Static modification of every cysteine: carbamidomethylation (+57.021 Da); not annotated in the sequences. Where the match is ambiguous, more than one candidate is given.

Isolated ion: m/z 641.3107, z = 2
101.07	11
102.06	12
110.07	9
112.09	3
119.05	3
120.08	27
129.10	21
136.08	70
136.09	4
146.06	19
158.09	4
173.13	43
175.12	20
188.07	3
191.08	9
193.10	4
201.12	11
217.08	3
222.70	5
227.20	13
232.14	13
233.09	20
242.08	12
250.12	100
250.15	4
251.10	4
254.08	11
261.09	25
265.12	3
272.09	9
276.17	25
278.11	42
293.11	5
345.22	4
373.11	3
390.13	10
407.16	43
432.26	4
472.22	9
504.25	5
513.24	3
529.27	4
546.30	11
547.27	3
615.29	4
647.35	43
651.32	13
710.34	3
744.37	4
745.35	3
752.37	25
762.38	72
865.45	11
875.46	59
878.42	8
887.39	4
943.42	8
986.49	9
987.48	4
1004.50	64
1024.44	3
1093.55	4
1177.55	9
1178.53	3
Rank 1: NYEIDTNSIGR
Confidence: very high, 99%
PTMs: none; Calculated mass: 1280.5997 Da; Protein: Hydroxymethylglutaryl-CoA synthase (SMACR_06340, A0A8S8ZYV6); Residues: 70-80; Neutral mass: 1280.607 Da; Order taken from the database: N1-Y2
Annotation: [(175.12, "y1+"), (232.14, "y2+"), (345.22, "y3+"), (432.26, "y4+"), (546.30, "y5+"), (647.35, "y6+"), (762.38, "y7+"), (875.46, "y8+"), (1004.50, "y9+"), (278.11, "b2+"), (407.16, "b3+"), (158.09, "y1-NH3+"), (529.27, "y5-NH3+"), (744.37, "y7-H2O+"), (745.35, "y7-NH3+"), (986.49, "y9-H2O+"), (987.48, "y9-NH3+"), (261.09, "b2-NH3+"), (390.13, "b3-NH3+"), (250.12, "a2+"), (173.13, "internal SI-CO"), (201.12, "internal SI"), (217.08, "internal DT"), (265.12, "internal YE-CO"), (293.11, "internal YE"), (102.06, "imm. E"), (112.09, "imm. R-NH3"), (136.08, "imm. Y")]

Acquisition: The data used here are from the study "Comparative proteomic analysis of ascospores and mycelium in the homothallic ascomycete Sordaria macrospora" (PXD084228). In terms of species, the sample is from Sordaria macrospora. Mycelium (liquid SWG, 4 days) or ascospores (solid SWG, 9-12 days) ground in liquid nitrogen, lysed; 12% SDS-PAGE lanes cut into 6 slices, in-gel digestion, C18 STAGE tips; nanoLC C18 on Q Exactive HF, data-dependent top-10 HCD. Sample conditions: genotype: wild type; medium: SWG medium. The peptides come from proteins digested with trypsin. Mass spectrometer Q Exactive HF, fragmentation HCD.